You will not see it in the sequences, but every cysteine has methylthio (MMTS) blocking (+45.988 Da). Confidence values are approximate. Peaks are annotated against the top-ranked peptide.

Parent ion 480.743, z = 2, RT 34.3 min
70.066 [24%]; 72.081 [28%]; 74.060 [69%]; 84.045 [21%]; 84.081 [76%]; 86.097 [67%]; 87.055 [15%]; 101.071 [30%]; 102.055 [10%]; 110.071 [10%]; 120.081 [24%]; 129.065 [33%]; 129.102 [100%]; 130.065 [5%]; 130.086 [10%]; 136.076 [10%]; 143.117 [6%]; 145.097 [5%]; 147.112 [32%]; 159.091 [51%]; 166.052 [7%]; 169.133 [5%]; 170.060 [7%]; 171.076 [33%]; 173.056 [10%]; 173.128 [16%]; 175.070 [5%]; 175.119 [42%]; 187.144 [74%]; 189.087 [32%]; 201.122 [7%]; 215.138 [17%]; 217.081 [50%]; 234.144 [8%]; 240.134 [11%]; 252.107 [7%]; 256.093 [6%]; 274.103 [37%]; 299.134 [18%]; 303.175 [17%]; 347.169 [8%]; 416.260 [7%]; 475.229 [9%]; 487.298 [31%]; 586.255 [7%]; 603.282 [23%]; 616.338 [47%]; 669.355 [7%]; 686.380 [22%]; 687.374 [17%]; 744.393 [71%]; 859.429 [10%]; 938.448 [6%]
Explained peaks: y7 (744.393), a1 (74.060), L/I immonium (86.097), b2 (217.081), y5 (616.338), y1 (175.119), b3 (274.103), a2 (189.087), y4 (487.298), Q immonium (101.071), E-H2O immonium (84.045), y6 (687.374), y2 (303.175), y8 (859.429), E immonium (102.055), y3 (416.260), y6-H2O (669.355), b3-H2O (256.093)
Top hit: TDGAEALQR [near certain]
Mods: none | Molecular formula: C38H65N13O16 | Intensity explained: 44% | Cleavages seen: 8 of 8 | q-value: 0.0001 | Organism: Saccharomyces cerevisiae

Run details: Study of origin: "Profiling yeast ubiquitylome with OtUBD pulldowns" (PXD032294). Source species: Saccharomyces cerevisiae. Sample conditions: material: whole cell lysate, affinity pulldown eluate; medium: YPD; time: mid-exponential phase. Protease used: trypsin. Spectra from Q Exactive.